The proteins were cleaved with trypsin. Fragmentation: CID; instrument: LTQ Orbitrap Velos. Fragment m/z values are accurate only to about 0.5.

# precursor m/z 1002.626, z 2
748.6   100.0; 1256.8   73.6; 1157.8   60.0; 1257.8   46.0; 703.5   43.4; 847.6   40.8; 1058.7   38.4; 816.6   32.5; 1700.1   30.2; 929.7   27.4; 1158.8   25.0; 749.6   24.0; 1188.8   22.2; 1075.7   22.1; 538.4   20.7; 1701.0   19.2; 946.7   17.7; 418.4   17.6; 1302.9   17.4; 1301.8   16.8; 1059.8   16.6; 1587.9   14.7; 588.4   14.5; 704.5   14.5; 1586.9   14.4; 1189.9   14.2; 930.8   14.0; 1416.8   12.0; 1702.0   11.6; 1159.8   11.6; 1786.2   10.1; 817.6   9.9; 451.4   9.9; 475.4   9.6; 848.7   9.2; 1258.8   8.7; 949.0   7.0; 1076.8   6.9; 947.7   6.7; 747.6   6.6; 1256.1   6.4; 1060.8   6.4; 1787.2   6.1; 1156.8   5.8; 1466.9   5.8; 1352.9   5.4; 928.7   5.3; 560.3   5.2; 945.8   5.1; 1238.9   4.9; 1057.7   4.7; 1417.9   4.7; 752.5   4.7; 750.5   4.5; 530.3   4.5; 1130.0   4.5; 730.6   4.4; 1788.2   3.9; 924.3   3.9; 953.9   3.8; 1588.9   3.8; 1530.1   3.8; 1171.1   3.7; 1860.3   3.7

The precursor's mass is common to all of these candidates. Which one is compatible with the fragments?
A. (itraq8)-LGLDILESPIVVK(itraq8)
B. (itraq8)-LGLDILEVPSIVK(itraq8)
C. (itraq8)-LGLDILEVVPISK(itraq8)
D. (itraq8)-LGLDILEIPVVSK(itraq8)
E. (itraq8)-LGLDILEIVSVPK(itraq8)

Option C, (itraq8)-LGLDILEVVPISK(itraq8). Looking at matched b and y ions, we get 16 for A, 19 for B, 21 for C, 17 for D and 16 for E.

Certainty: 99%
Assigned peaks:
  418.4 b1
  451.4 y1
  475.4 b2
  538.4 y2
  588.4 b3
  703.5 b4
  704.5 b4 13C
  730.6 y4-H2O
  748.6 y4
  749.6 y4 13C
  816.6 b5
  817.6 b5 13C
  847.6 y5
  848.7 y5 13C
  928.7 y6-H2O
  929.7 b6
  930.8 b6 13C
  946.7 y6
  947.7 y6 13C
  1057.7 y7-H2O
  1058.7 b7
  1059.8 b7 13C
  1075.7 y7
  1076.8 y7 13C
  1157.8 b8
  1158.8 b8 13C
  1188.8 y8
  1189.9 y8 13C
  1238.9 b9-H2O
  1256.8 b9
  1257.8 b9 13C
  1301.8 y9
  1416.8 y10
  1417.9 y10 13C
  1466.9 b11
  1530.1 y11
  1586.9 y12
  1587.9 y12 13C